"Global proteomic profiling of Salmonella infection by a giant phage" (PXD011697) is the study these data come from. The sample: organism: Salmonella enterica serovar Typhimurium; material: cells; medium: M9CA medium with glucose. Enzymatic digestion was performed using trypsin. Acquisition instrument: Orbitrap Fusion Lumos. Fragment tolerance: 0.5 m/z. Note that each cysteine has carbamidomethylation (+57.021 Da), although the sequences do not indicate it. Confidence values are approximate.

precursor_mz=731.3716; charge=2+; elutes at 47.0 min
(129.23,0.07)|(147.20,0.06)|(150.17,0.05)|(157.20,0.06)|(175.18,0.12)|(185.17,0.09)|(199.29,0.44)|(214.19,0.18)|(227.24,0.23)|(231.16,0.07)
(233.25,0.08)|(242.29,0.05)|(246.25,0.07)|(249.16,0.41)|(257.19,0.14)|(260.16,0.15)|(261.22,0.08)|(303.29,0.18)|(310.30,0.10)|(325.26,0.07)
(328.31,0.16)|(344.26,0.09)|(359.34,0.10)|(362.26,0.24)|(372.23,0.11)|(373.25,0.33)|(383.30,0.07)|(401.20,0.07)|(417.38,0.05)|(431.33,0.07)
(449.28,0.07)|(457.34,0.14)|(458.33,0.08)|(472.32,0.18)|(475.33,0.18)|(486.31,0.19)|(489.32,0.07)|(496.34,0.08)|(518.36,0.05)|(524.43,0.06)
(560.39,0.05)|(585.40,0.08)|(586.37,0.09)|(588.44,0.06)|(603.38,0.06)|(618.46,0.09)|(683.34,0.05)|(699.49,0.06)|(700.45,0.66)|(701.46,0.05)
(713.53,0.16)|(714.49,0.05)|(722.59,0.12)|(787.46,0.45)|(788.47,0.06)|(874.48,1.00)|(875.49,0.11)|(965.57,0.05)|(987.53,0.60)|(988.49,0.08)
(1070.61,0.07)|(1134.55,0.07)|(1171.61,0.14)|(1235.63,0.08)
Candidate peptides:
1. LITM[+15.9949]ISSPNGEQR (50%)
2. LITM[+15.9949]LSSPNGEQR (50%)
Explained peaks (top candidate): 175.18 y1, 303.29 y2, 489.32 y4, 603.38 y5, 700.45 y6, 787.46 y7, 874.48 y8, 987.53 y9, 1134.55 y10, 1235.63 y11, 618.46 y11^2, 227.24 b2, 328.31 b3, 475.33 b4, 588.44 b5, 157.20 y1-H2O, 472.32 y4-NH3, 585.40 y5-H2O, 586.37 y5-NH3, 683.34 y6-NH3, 310.30 b3-H2O, 457.34 b4-H2O, 199.29 a2, 560.39 a5, 722.59 p-H2O^2, 701.46 y6 isotope, 788.47 y7 isotope, 875.49 y8 isotope, 988.49 y9 isotope